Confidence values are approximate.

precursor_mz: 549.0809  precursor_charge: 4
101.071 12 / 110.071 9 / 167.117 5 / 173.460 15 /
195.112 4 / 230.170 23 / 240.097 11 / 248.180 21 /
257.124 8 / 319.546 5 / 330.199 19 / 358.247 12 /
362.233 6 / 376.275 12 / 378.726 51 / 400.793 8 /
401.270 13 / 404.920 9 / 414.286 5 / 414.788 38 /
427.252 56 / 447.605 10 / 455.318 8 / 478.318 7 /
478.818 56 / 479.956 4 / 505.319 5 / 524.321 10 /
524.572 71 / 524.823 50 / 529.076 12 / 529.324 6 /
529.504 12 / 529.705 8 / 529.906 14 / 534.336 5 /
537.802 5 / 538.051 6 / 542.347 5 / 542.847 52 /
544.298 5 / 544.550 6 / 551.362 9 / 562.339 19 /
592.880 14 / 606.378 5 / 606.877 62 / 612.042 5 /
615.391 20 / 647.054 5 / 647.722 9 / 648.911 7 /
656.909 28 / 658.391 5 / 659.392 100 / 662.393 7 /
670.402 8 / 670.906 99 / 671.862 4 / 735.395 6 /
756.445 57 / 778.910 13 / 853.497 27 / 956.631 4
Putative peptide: [TMT6plex]-QK[TMT6plex]IQQQQPPPGEK[TMT6plex], high, 99%
Elemental formula: C89[13C]12H168N23[15N]3O27; Error: +2.7 ppm; Share of listed intensity explained: 61%; Cleavages seen: 11 of 12; From protein: Valine--tRNA ligase (VARS1, P26640); Measured neutral mass: 2192.294 Da
Labelled peaks:
m/z 101.071: imm(Q)
m/z 167.117: internal-PP-CO
m/z 195.112: internal-PP
m/z 230.170: intact tag
m/z 257.124: internal-QQ
m/z 330.199: y4++
m/z 358.247: b2++
m/z 376.275: y1+
m/z 378.726: y5++
m/z 414.788: b3++
m/z 427.252: y6++
m/z 478.818: b4++
m/z 505.319: y2+
m/z 534.336: b5-NH3++
m/z 542.847: b5++
m/z 562.339: y3+
m/z 606.877: b6++
m/z 659.392: y4+
m/z 662.393: b7-NH3++
m/z 670.906: b7++
m/z 756.445: y5+
m/z 853.497: y6+
m/z 956.631: b4+

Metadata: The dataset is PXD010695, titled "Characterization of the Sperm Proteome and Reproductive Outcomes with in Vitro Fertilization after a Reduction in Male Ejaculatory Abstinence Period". Taxonomy: Homo sapiens. Conditions of this sample: material: sperm from semen; clinical group: normal. Protein cleavage by trypsin. Run on Orbitrap Fusion, fragmented with HCD.